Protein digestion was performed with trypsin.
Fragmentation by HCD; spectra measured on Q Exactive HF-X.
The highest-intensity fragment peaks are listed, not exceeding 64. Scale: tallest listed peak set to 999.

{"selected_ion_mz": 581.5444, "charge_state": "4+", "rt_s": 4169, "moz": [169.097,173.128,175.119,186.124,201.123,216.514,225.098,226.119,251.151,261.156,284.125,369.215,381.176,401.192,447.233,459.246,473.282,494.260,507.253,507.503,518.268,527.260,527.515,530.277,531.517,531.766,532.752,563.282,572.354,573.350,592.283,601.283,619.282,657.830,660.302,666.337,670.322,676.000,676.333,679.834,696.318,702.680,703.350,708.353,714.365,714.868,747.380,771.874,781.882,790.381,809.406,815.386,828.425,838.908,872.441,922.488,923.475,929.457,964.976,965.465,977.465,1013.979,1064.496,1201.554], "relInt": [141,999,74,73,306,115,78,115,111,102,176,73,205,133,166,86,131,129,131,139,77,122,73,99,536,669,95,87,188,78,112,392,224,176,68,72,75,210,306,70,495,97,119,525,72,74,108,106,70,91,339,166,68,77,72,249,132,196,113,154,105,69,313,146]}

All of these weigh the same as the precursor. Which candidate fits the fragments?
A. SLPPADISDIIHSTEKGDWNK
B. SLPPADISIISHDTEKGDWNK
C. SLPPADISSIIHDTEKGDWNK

The peptide is SLPPADISDIIHSTEKGDWNK (A). The counts of b and y ions that match are 19 for A, 12 for B and 12 for C.

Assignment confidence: 0.99
Explained peaks:
  261.156 y2
  447.233 y3
  619.282 y5
  747.380 y6
  977.465 y8
  1064.496 y9
  532.752 y9++
  1201.554 y10
  601.283 y10++
  401.192 y10+++
  657.830 y11++
  714.365 y12++
  771.874 y13++
  815.386 y14++
  929.457 y16++
  964.976 y17++
  676.000 y18+++
  507.253 y18++++
  708.353 y19+++
  531.517 y19++++
  201.123 b2
  592.283 y10-H2O++
  563.282 b6-H2O
  872.441 b17-H2O++
  173.128 a2
  169.097 int. PA
  186.124 int. KG
  225.098 int. HS
  251.151 int. IH
  284.125 int. PAD
  381.176 int. PPAD
  494.260 int. PPADI
  507.503 y18++++ isotope
  531.766 y19++++ isotope
  676.333 y18+++ isotope
  714.868 y12++ isotope